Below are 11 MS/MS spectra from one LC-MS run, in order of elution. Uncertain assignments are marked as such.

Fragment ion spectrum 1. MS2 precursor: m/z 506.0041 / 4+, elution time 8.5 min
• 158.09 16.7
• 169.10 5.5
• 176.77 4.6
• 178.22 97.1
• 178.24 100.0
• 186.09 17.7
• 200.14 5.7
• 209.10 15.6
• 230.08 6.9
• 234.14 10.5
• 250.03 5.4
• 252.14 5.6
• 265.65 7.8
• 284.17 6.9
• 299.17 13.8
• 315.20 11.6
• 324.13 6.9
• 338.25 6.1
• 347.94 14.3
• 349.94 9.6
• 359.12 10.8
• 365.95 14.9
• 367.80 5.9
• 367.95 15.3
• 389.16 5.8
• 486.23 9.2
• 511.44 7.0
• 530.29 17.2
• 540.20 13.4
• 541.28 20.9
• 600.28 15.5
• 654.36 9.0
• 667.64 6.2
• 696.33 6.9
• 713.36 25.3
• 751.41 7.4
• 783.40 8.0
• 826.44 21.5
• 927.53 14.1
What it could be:
1. AHDSEPEAEKPTAKPAGTGK (prob. 90%)
Precursor error: +0.6 ppm | Share of listed intensity explained: 12% | Backbone bonds with an ion: 5 of 19 | Neutral mass: 2019.987 Da | Order not shown by the fragments: A1-H2, S4-E5, P6-K10, P11-K14, P15-K20
What each peak is: 530.29 y_6 | 265.65 y_6^2 | 927.53 y_10 | 209.10 b_2 | 324.13 b_3 | 540.20 b_5

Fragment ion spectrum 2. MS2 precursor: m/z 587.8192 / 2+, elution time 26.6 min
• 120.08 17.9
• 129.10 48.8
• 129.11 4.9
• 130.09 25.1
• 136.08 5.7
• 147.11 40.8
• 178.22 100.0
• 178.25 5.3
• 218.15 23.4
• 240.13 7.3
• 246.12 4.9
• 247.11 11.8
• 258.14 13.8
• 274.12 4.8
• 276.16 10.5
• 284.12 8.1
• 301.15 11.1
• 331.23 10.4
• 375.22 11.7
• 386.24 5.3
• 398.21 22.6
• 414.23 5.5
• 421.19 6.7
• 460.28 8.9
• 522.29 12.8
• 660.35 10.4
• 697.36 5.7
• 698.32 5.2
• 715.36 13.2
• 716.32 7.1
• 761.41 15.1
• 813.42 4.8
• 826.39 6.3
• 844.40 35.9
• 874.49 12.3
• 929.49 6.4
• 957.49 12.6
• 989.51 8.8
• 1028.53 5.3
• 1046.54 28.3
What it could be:
1. KGDLTAEELAK (prob. 99%)
Precursor error: -0.2 ppm | Share of listed intensity explained: 60% | Backbone bonds with an ion: 9 of 10 | Neutral mass: 1173.624 Da | Order not shown by the fragments: A6-E7
What each peak is: 147.11 y_1 | 218.15 y_2 | 331.23 y_3 | 460.28 y_4 | 660.35 y_6 | 761.41 y_7 | 874.49 y_8 | 989.51 y_9 | 1046.54 y_10 | 301.15 b_3 | 414.23 b_4 | 258.14 b_5^2 | 715.36 b_7 | 844.40 b_8 | 957.49 b_9 | 1028.53 b_10 | 129.10 y_1-H2O | 130.09 y_1-NH3 | 284.12 b_3-NH3 | 697.36 b_7-H2O | 826.39 b_8-H2O | 386.24 a_4 | 929.49 a_9

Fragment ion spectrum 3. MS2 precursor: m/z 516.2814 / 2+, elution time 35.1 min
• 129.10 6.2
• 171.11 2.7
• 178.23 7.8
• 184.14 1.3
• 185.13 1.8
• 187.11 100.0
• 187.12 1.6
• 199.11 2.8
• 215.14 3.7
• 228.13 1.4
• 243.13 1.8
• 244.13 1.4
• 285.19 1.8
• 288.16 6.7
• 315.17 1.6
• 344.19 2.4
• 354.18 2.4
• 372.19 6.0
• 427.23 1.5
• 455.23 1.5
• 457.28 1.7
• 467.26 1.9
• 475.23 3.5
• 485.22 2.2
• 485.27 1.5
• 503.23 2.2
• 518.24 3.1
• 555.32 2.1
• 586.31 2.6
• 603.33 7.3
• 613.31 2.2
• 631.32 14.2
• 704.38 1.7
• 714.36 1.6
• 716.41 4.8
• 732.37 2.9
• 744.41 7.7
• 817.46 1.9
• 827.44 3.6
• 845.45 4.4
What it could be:
1. KMGSGGLITPA (prob. 80%)
Neutral mass: 1030.548 Da
What each peak is: 187.11 y_2 | 288.16 y_3 | 518.24 b_6 | 631.32 b_7 | 744.41 b_8 | 845.45 b_9 | 613.31 b_7-H2O | 827.44 b_9-H2O | 603.33 a_7 | 716.41 a_8 | 817.46 a_9 | 171.11 int(GL) | 199.11 int(TP) | 215.14 int(IT) | 228.13 int(GGL) | 315.17 int(SGGL)

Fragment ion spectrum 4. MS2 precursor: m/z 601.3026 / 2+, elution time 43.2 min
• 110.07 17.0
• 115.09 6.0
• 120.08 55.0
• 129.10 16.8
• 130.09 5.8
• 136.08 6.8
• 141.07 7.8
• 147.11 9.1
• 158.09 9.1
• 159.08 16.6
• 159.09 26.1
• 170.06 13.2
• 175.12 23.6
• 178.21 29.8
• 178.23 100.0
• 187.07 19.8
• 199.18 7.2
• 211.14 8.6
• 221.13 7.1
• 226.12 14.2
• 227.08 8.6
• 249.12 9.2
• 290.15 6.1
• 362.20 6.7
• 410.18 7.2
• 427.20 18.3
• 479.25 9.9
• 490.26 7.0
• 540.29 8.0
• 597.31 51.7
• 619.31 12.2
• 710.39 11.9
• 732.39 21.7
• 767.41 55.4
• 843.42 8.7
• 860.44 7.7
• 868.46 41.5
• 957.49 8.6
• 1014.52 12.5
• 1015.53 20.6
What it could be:
1. WGPQLEQAGSK via the M+1 peak (prob. 90%)
Share of listed intensity explained: 24% | Backbone bonds with an ion: 8 of 10 | Neutral mass: 1200.591 Da (M+1 peak) | Order not shown by the fragments: A8-S10
What each peak is: 147.11 y_1 | 362.20 y_4 | 490.26 y_5 | 619.31 y_6 | 732.39 y_7 | 860.44 y_8 | 957.49 y_9 | 479.25 y_9^2 | 1014.52 y_10 | 129.10 y_1-H2O | 130.09 y_1-NH3 | 843.42 y_8-NH3 | 159.09 immonium W | 1015.53 y_10 isotope

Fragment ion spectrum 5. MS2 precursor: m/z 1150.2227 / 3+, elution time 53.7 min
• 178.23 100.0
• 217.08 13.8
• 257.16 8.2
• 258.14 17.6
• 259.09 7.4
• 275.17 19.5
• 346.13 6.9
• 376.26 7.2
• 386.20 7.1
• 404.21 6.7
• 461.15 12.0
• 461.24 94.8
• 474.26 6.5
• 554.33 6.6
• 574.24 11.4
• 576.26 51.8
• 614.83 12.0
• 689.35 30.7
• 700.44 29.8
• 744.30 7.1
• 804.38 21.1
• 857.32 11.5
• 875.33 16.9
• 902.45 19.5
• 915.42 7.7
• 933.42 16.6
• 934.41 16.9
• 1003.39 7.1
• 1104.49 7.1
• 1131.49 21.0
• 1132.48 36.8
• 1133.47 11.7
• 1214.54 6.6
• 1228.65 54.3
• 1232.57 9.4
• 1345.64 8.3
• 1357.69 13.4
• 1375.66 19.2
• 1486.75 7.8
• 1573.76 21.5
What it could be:
1. ESSTEEVKPSASIATEEVSEEPNTSEPQVTKK via the M+1 peak (prob. 90%)
Share of listed intensity explained: 26% | Backbone bonds with an ion: 9 of 31 | Neutral mass: 3447.646 Da (M+1 peak) | Order not shown by the fragments: E1-S2, S3-S12, A14-V18, P22-E26, P27-V29, T30-K32
What each peak is: 376.26 y_3 | 700.44 y_6 | 1228.65 y_11 | 614.83 y_11^2 | 1357.69 y_12 | 1486.75 y_13 | 1573.76 y_14 | 217.08 b_2 | 1232.57 b_12 | 1345.64 b_13 | 744.30 b_7-H2O | 1214.54 b_12-H2O | 346.13 int(SEE) | 554.33 int(PQVTK)

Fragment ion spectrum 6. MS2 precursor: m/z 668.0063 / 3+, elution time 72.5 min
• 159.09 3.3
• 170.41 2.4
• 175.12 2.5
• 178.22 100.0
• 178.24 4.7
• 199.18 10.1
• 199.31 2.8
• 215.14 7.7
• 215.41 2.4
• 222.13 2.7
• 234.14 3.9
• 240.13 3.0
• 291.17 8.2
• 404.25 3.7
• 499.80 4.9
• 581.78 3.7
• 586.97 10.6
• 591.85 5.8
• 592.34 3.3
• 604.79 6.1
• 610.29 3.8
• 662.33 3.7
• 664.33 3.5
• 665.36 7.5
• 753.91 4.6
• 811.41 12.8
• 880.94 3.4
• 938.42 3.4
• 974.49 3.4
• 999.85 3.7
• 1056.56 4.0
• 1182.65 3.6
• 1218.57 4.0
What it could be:
1. EIHDSIRDVDGVGGFIGSK via the M+1 peak (prob. 90%)
Share of listed intensity explained: 26% | Backbone bonds with an ion: 7 of 18 | Neutral mass: 2000.997 Da (M+1 peak) | Order not shown by the fragments: E1-I2, S5-V12, G13-F15, S18-K19
What each peak is: 234.14 y_2 | 291.17 y_3 | 404.25 y_4 | 665.36 y_7 | 753.91 y_15^2 | 811.41 y_16^2 | 586.97 y_17^3 | 581.78 b_10-H2O^2 | 610.29 b_11-H2O^2 | 215.14 a_2

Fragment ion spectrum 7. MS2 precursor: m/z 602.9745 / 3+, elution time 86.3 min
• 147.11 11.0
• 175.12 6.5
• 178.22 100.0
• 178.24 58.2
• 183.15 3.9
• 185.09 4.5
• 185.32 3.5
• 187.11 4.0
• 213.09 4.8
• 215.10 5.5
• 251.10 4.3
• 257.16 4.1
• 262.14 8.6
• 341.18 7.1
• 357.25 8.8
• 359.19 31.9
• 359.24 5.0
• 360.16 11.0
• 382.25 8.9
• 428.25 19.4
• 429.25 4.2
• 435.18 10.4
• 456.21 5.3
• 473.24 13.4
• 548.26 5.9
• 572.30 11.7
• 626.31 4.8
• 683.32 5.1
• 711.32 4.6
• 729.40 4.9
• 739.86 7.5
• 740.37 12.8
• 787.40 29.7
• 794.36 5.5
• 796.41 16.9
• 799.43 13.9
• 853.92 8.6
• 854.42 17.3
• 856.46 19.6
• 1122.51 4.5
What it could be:
1. KLADPFDYGGGLVNPDK via the M+1 peak (prob. 99%)
Share of listed intensity explained: 34% | Backbone bonds with an ion: 9 of 16 | Neutral mass: 1805.902 Da (M+1 peak) | Order not shown by the fragments: K1-D4, P5-D7, G10-L12
What each peak is: 147.11 y_1 | 262.14 y_2 | 359.19 y_3 | 473.24 y_4 | 572.30 y_5 | 799.43 y_8 | 856.46 y_9 | 428.25 b_4 | 787.40 b_7 | 341.18 y_3-H2O | 360.16 int(DPF)

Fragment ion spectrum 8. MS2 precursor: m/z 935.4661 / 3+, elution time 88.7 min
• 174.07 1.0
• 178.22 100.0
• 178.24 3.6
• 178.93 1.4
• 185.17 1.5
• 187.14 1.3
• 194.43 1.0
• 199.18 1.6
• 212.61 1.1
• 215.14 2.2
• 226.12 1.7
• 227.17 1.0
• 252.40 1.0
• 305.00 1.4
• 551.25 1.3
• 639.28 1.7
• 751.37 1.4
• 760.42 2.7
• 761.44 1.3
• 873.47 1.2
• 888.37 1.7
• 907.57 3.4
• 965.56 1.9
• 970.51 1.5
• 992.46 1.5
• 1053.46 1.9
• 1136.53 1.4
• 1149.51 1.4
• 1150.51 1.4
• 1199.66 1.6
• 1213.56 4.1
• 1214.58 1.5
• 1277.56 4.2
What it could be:
1. VIDKPLVEAFSQAQPQDDASLAAM(+15.99)DK via the M+1 peak (prob. 60%)
Neutral mass: 2803.376 Da (M+1 peak)
What each peak is: 551.25 y_5 | 751.37 y_7 | 1277.56 y_12 | 639.28 y_12^2 | 965.56 b_9 | 1199.66 b_11 | 1213.56 y_12-CH4SO | 185.17 a_2

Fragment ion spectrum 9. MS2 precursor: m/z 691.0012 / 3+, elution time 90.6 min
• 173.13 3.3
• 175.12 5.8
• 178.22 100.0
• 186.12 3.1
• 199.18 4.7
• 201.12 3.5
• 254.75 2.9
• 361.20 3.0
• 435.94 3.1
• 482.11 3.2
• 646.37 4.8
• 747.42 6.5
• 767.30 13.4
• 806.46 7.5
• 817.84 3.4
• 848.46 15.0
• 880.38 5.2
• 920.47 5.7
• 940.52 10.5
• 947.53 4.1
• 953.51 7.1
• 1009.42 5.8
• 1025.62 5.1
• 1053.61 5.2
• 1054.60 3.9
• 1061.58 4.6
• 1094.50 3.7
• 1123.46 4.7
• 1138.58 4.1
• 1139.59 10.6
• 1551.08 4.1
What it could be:
1. HDEVNGDLENVTTTALWR via the M+1 peak (prob. 99%)
Share of listed intensity explained: 27% | Backbone bonds with an ion: 9 of 17 | Neutral mass: 2069.982 Da (M+1 peak) | Order not shown by the fragments: H1-D7, T14-L16
What each peak is: 175.12 y_1 | 361.20 y_2 | 646.37 y_5 | 747.42 y_6 | 848.46 y_7 | 947.53 y_8 | 1061.58 y_9 | 767.30 b_7 | 880.38 b_8 | 1009.42 b_9 | 1123.46 b_10

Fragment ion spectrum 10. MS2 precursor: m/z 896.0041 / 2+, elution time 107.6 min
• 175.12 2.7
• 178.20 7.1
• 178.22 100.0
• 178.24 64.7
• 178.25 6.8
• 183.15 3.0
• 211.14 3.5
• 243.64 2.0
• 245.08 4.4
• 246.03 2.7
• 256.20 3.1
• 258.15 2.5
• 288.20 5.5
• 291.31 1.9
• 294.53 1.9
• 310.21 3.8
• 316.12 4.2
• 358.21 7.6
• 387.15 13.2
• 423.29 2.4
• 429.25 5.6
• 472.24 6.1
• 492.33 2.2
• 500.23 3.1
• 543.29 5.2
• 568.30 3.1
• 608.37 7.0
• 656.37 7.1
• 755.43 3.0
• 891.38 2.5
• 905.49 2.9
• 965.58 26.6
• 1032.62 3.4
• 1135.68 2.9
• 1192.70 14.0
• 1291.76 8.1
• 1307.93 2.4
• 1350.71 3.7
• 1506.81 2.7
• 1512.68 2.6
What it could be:
1. AAEDIVGGIPIVLNAPNK (prob. 99%)
Precursor error: -0.1 ppm | Share of listed intensity explained: 34% | Backbone bonds with an ion: 10 of 17 | Neutral mass: 1789.994 Da | Order not shown by the fragments: A1-D4, G8-I9, P10-I11, P16-K18
What each peak is: 358.21 y_3 | 429.25 y_4 | 543.29 y_5 | 656.37 y_6 | 755.43 y_7 | 965.58 y_9 | 1135.68 y_11 | 1192.70 y_12 | 1291.76 y_13 | 387.15 b_4 | 500.23 b_5 | 472.24 a_5 | 310.21 int(PIV) | 316.12 int(AED) | 423.29 int(IPIV) | 608.37 int(PIVLNA)

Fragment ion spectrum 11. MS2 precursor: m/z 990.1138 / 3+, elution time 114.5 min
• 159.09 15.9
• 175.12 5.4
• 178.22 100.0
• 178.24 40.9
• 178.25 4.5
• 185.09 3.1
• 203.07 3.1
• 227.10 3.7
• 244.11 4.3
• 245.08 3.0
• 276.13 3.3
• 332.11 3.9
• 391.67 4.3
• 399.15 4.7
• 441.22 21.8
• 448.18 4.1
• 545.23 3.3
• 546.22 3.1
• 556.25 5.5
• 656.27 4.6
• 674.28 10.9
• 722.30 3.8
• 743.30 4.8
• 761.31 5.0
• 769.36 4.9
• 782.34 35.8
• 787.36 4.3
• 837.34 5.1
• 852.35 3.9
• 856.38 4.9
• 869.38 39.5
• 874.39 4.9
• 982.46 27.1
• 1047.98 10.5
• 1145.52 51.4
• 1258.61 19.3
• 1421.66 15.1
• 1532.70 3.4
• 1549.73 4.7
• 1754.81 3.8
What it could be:
1. VGWSDEISPEN(+0.98)GFQYIYLSPEDHER (prob. 95%)
Precursor error: -0.1 ppm | Share of listed intensity explained: 67% | Backbone bonds with an ion: 14 of 24 | Neutral mass: 2967.320 Da | Order not shown by the fragments: V1-D5, P9-F13, P20-E21, H23-E24
What each peak is: 175.12 y_1 | 441.22 y_3 | 556.25 y_4 | 782.34 y_6 | 391.67 y_6^2 | 869.38 y_7 | 982.46 y_8 | 1145.52 y_9 | 1258.61 y_10 | 1421.66 y_11 | 1549.73 y_12 | 1047.98 y_17^2 | 545.23 b_5 | 674.28 b_6 | 787.36 b_7 | 874.39 b_8 | 852.35 y_7-NH3 | 1532.70 y_12-NH3 | 656.27 b_6-H2O | 769.36 b_7-H2O | 856.38 b_8-H2O | 185.09 int(SP) | 203.07 int(SD) | 227.10 int(PE) | 244.11 int(GW) | 245.08 int(DE) | 276.13 int(FQ) | 332.11 int(SDE) | 399.15 int(PEN(+0.98)G) | 448.18 int(N(+0.98)GFQ) | 546.22 int(PEN(+0.98)GF) | 159.09 immonium W

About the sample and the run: The sample is from Arabidopsis thaliana. The study asks whether the Arabidopsis histone chaperone ASF1 works with the HIRA (H3.3) or CAF-1 (H3.1) deposition pathway. Immunoprecipitation-mass spectrometry of tagged ASF1A and ASF1B from inflorescences identified interacting proteins, alongside genetic, chromatin and transcriptomic analyses of asf1 mutants. Proteins were proteolysed with trypsin. Precursors were fragmented using HCD.